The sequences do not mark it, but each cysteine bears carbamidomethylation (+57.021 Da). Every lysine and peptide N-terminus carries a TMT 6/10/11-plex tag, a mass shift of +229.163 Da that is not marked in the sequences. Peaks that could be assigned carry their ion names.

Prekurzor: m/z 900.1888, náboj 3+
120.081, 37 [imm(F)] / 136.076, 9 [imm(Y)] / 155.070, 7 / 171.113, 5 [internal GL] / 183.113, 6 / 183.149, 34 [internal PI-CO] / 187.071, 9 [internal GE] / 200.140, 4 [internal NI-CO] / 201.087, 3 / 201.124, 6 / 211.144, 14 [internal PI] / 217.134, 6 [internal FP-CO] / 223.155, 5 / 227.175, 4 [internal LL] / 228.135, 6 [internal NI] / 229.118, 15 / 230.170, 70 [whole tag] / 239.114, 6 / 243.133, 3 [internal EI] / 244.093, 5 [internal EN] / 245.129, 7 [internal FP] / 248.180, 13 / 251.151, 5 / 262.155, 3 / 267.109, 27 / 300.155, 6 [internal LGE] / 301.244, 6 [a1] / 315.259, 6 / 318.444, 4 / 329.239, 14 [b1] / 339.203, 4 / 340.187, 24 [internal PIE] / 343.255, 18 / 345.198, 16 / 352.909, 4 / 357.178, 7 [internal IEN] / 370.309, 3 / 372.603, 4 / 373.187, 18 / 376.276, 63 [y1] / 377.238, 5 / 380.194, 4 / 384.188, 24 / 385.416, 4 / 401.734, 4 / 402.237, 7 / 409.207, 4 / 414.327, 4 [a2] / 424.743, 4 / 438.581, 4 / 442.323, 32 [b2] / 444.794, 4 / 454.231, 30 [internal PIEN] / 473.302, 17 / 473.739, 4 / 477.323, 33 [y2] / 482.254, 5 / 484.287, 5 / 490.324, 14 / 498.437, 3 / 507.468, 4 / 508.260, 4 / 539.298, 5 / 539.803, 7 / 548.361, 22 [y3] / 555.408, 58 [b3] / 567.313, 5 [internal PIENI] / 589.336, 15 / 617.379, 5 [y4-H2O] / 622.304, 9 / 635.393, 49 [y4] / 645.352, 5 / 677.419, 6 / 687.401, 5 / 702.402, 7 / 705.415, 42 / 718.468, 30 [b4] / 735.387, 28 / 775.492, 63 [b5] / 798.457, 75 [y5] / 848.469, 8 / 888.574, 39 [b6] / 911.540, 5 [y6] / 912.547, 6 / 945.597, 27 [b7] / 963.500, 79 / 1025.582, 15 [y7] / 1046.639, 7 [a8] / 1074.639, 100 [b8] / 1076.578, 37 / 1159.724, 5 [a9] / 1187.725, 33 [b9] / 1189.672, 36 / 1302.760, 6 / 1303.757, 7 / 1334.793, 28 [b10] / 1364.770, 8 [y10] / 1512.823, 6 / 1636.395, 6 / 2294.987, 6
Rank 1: VLLYGLGEIFPIENIYSATK
Posterior probability: 99%
Modifications: only the fixed ones
Monoisotopic mass: 2697.5399 Da
Error: +1.7 ppm
Intensity explained: 62%
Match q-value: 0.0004
From protein: Protein phosphatase EYA3 (EYA3, Q99504)
Residues: 493-512
Taxon: Homo sapiens
Neutral mass: 2697.545 Da
Residues whose order the peaks leave open: P11-E13

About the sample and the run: The sample analysed here came from Homo sapiens. Recorded for this sample: material: lung tissue; clinical group: never-smoker lung adenocarcinoma without EGFR or ALK alteration; extract: tryptic peptides, high-pH reversed-phase fraction, global proteome; fraction: 5. The proteins had been digested by trypsin. Spectra were recorded on Q Exactive using HCD fragmentation.